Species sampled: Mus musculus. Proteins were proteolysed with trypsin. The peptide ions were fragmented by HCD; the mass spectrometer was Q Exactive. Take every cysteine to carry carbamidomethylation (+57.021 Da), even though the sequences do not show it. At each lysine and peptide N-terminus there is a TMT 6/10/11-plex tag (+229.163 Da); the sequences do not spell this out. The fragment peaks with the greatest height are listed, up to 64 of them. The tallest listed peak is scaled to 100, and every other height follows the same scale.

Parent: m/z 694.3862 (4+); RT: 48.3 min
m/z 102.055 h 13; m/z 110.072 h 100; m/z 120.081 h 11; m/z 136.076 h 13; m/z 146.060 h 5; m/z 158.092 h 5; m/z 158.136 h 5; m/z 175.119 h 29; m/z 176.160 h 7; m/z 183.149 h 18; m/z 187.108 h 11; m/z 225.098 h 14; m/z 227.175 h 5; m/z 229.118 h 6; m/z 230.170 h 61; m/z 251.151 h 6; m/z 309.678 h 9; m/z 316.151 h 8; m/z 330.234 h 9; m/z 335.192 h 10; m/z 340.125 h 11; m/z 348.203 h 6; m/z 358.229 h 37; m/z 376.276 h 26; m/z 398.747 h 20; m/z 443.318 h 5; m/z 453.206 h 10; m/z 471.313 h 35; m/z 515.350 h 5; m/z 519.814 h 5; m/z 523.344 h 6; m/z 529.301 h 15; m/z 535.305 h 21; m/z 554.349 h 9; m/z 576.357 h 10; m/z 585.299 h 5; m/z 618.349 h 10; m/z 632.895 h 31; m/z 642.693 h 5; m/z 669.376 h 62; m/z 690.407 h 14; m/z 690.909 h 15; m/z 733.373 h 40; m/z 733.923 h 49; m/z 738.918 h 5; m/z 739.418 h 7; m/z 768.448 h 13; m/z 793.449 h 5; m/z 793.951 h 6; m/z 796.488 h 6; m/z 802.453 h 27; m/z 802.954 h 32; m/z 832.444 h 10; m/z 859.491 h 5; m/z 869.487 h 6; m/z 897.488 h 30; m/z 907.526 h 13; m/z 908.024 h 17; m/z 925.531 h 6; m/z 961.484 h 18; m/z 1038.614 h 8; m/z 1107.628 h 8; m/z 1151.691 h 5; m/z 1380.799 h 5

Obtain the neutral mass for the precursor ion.
Computed: 2773.516 Da. Method: (m/z − 1.00728) × 4.

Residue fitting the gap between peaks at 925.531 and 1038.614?
The interval measures 113.083 and matches leucine or isoleucine (L/I), residue mass 113.084.

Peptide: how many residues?
19 residues in total.

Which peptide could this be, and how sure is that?
QLM(ox)DVEPIHSDILLETYKR
Chance of being right: 99%

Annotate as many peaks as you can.
- 175.119: y1 +R
- 796.488: y4 +TYK
- 398.747: y4(2+)
- 925.531: y5 +E
- 1038.614: y6 +L
- 519.814: y6(2+)
- 1151.691: y7 +L
- 576.357: y7(2+)
- 632.895: y8(2+) +I
- 690.407: y9(2+) +D
- 733.923: y10(2+) +S
- 802.453: y11(2+) +H
- 535.305: y11(3+)
- 907.526: y13(2+) +PI
- 358.229: b1 +Q
- 471.313: b2 +L
- 618.349: b3 +M(ox)
- 733.373: b4 +D
- 832.444: b5 +V
- 961.484: b6 +E
- 158.092: y1-NH3
- 515.350: y2-NH3
- 793.449: y11-H2O(2+)
- 554.349: b3-CH4SO
- 669.376: b4-CH4SO
- 768.448: b5-CH4SO
- 897.488: b6-CH4SO
- 1107.628: b8-CH4SO
- 330.234: a1
- 443.318: a2
- 225.098: internal HS
- 227.175: internal IL
- 229.118: internal VE
- 251.151: internal IH
- 316.151: internal SDI
- 340.125: internal HSD
- 348.203: internal PIH
- 453.206: internal IHSD
- 102.055: immonium E
- 110.072: immonium H
- 136.076: immonium Y
- 230.170: whole tag
- 690.909: y9(2+) M+1
- 793.951: y11-H2O(2+) M+1
- 802.954: y11(2+) M+1
- 908.024: y13(2+) M+1